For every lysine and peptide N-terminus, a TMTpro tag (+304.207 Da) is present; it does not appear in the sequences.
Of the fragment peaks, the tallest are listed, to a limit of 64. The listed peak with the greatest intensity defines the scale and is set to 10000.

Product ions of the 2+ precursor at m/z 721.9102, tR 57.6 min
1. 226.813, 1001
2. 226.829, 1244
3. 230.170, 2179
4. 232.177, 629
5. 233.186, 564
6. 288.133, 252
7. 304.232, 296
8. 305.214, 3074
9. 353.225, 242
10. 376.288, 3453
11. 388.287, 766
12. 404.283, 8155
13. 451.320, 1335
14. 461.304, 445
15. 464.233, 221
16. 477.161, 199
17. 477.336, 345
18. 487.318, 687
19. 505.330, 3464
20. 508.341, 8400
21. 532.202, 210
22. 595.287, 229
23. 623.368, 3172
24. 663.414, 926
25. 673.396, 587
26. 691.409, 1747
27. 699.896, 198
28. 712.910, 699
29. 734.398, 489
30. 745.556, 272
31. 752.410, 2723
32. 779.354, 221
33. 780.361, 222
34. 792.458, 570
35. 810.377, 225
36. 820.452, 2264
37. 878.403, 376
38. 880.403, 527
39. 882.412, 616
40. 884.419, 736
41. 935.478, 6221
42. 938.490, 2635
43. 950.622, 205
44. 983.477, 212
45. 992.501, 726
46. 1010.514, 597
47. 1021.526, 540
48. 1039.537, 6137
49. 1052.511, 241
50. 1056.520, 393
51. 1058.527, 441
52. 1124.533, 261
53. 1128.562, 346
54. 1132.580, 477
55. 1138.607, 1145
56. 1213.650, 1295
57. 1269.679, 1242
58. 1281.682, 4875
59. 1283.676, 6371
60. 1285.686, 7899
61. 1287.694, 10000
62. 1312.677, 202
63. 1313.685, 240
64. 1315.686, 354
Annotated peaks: 451.320: y1, 508.341: y2, 623.368: y3, 752.410: y4, 938.490: y5, 1039.537: y6, 404.283: b1, 505.330: b2, 691.409: b3, 820.452: b4, 935.478: b5, 992.501: b6, 734.398: y4-H2O, 1021.526: y6-H2O, 487.318: b2-H2O, 673.396: b3-H2O, 376.288: a1, 477.336: a2, 663.414: a3, 792.458: a4, 712.910: precursor-H2O++, 288.133: internal-TW, 532.202: internal-TWED, 305.214: intact tag
Candidates, best first:
1. VTWEDGK (prob. 0.99)
Elemental formula: C53[13C]14H105N11[15N]4O19
Intensity explained: 55%
Cleavages seen: 6 of 6
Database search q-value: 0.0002
Neutral mass: 1441.806 Da
Stretches of unproven order: none

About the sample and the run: The peptides result from digestion with trypsin. Source instrument: Orbitrap Fusion Lumos.